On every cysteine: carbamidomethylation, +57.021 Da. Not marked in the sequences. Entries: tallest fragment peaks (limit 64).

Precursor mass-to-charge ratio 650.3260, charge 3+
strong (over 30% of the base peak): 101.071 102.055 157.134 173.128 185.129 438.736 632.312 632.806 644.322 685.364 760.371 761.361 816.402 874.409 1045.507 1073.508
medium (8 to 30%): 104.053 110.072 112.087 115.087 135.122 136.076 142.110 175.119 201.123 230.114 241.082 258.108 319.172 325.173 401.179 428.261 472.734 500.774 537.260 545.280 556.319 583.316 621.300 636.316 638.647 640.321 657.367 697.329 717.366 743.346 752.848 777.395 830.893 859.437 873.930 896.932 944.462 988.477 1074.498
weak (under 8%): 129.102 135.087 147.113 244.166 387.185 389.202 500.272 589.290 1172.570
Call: ALSRQEMQEVQSSRSGR (confidence 99%)
Monoisotopic mass: 1947.9545 Da; Mass error: +0.9 ppm; Intensity explained: 78%; Backbone bonds with an ion: 11 of 16; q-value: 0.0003; Organism: Mus musculus
Assignments: 175.119 (y1), 319.172 (y3), 325.173 (y6^2), 777.395 (y7), 389.202 (y7^2), 438.736 (y8^2), 632.806 (y11^2), 697.329 (y12^2), 761.361 (y13^2), 185.129 (b2), 428.261 (b4), 556.319 (b5), 685.364 (b6), 816.402 (b7), 944.462 (b8), 472.734 (b8^2), 1073.508 (b9), 537.260 (b9^2), 1172.570 (b10), 545.280 (y5-NH3), 632.312 (y6-NH3), 760.371 (y7-NH3), 859.437 (y8-NH3), 988.477 (y9-NH3), 752.848 (y13-NH3^2), 830.893 (y14-NH3^2), 874.409 (y15-NH3^2), 157.134 (a2), 244.166 (a3), 657.367 (a6), 1045.507 (a9), 644.322 (precursor-H2O^3), 173.128 (LS-CO internal), 201.123 (LS internal), 230.114 (QE-CO internal), 258.108 (QE internal), 101.071 (imm. Q), 102.055 (imm. E), 104.053 (imm. M), 112.087 (imm. R-NH3)

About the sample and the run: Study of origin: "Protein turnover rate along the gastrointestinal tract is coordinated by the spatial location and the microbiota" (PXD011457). The sample analysed here came from Mus musculus. The sample: treatment: germ-free. The proteins underwent trypsin digestion. MS2 fragmentation method: HCD.